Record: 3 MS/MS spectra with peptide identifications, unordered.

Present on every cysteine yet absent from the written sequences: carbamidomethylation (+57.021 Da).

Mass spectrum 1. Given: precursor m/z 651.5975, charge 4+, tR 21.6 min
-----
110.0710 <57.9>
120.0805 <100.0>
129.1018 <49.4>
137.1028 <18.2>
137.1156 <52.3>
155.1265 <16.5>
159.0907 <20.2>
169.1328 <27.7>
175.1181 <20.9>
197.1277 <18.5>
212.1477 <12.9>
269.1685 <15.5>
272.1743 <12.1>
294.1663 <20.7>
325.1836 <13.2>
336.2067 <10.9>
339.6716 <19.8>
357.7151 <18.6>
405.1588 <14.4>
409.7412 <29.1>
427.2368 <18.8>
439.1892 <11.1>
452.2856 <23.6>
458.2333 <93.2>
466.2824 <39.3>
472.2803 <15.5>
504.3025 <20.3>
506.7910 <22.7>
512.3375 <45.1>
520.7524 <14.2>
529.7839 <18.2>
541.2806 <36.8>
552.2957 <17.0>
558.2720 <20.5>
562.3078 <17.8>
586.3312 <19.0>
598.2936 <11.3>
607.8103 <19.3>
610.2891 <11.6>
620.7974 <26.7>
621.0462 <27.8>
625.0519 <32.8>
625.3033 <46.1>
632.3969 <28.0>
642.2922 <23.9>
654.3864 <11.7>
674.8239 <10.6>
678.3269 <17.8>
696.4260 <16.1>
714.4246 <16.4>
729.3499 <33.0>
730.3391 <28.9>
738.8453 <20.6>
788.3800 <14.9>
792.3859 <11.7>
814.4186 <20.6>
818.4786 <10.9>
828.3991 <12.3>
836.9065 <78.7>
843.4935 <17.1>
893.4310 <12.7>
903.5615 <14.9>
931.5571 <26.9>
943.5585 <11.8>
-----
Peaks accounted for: 175.1181 = y1 +R | 458.2333 = y4 +PGE | 586.3312 = y5 +K | 714.4246 = y6 +K | 357.7151 = y6^2+ | 674.8239 = y12^2+ | 738.8453 = y13^2+ +Q | 788.3800 = y14^2+ +V | 836.9065 = y15^2+ +P | 558.2720 = y15^3+ | 294.1663 = b2 +RH | 504.3025 = b4 +PL | 632.3969 = b5 +K | 818.4786 = b6 +W | 409.7412 = b6^2+ | 931.5571 = b7 +L | 466.2824 = b7^2+ | 730.3391 = y13-17^2+ | 828.3991 = y15-17^2+ | 903.5615 = a7 | 325.1836 = internal-PVQ | 405.1588 = internal-ESST | 110.0710 = immonium H | 159.0907 = immonium W
First choice: RHPLKWLPVQESSTDDKKPGER (prob. 0.99)
Calculated mass: 2602.3616 Da; Matched intensity: 41%; Species: Homo sapiens

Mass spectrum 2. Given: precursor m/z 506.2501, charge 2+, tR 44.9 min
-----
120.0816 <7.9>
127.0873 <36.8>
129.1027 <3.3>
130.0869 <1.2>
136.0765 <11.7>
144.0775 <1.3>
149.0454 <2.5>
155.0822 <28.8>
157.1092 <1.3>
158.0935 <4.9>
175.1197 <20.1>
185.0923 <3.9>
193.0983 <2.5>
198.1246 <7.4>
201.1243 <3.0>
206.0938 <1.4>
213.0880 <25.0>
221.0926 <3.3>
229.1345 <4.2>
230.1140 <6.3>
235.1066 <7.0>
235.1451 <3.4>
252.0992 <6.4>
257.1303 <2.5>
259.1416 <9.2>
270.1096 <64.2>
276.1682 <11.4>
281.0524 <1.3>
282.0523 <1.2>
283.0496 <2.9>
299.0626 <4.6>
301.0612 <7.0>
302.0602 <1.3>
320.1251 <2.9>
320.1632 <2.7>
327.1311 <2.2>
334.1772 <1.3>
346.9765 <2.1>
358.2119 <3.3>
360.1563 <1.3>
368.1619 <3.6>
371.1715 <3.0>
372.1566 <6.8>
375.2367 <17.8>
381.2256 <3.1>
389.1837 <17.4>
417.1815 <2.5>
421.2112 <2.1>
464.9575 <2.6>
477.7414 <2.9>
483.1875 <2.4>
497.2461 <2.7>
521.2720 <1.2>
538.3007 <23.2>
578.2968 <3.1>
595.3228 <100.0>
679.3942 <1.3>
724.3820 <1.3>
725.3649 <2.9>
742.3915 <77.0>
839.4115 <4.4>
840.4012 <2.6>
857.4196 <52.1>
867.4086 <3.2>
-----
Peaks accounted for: 175.1197 = y1 +R | 276.1682 = y2 +T | 375.2367 = y3 +V | 538.3007 = y4 +Y | 595.3228 = y5 +G | 742.3915 = y6 +F | 857.4196 = y7 +D | 477.7414 = y8^2+ +P | 155.0822 = b2 +GP | 270.1096 = b3 +D | 417.1815 = b4 +F | 157.1092 = y1-18 | 158.0935 = y1-17 | 259.1416 = y2-17 | 358.2119 = y3-17 | 521.2720 = y4-17 | 578.2968 = y5-17 | 724.3820 = y6-18 | 725.3649 = y6-17 | 839.4115 = y7-18 | 252.0992 = b3-18 | 127.0873 = a2 | 389.1837 = a4 | 497.2461 = precursor-18^2+ | 185.0923 = internal-PD-28 | 193.0983 = internal-GY-28 | 201.1243 = internal-VT | 213.0880 = internal-PD | 221.0926 = internal-GY | 320.1251 = internal-DFG | 320.1632 = internal-GYV | 360.1563 = internal-PDF | 368.1619 = internal-FGY | 421.2112 = internal-GYVT | 483.1875 = internal-DFGY | 120.0816 = immonium F | 136.0765 = immonium Y
First choice: GPDFGYVTR (prob. 0.99)
Calculated mass: 1010.4821 Da; Matched intensity: 87%

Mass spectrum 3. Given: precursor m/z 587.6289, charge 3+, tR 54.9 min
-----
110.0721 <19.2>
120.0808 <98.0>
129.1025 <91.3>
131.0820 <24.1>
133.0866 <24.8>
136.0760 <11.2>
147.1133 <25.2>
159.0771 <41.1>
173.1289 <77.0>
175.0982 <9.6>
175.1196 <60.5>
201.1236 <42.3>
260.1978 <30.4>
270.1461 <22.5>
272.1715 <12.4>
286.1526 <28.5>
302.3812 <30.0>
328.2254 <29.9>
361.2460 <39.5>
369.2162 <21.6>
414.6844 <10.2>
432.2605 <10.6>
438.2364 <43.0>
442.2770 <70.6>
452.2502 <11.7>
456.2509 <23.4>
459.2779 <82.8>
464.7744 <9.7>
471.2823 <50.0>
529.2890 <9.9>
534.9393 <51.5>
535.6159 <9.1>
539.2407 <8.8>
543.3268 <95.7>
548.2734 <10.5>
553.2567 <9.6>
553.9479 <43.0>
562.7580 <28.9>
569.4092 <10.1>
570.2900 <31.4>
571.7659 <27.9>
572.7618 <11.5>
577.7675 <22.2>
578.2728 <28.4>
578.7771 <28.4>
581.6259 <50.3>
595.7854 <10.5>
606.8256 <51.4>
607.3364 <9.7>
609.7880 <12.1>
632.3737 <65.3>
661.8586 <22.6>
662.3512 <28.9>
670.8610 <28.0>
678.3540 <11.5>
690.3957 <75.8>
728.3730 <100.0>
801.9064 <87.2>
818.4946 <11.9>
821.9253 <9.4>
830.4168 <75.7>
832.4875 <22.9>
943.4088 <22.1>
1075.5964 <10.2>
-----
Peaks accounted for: 175.1196 = y1 +R | 272.1715 = y2 +P | 442.2770 = y4 +GL | 543.3268 = y5 +T | 690.3957 = y6 +F | 818.4946 = y7 +K | 1075.5964 = y9 +EQ | 606.8256 = y10^2+ +H | 670.8610 = y11^2+ +Q | 728.3730 = y12^2+ +D | 801.9064 = y13^2+ +F | 534.9393 = y13^3+ | 830.4168 = y14^2+ +G | 553.9479 = y14^3+ | 159.0771 = b2 +TG | 609.7880 = b10^2+ | 464.7744 = y8-18^2+ | 529.2890 = y9-18^2+ | 661.8586 = y11-18^2+ | 662.3512 = y11-17^2+ | 131.0820 = a2 | 581.6259 = precursor-18^3+ | 369.2162 = internal-TGLP | 110.0721 = immonium H | 120.0808 = immonium F
First choice: TGFDQHEQKFTGLPR (prob. 0.99)
Calculated mass: 1759.8642 Da; Matched intensity: 51%; Species: Homo sapiens

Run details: The analysed material came from Homo sapiens. Precursor fragmentation: HCD.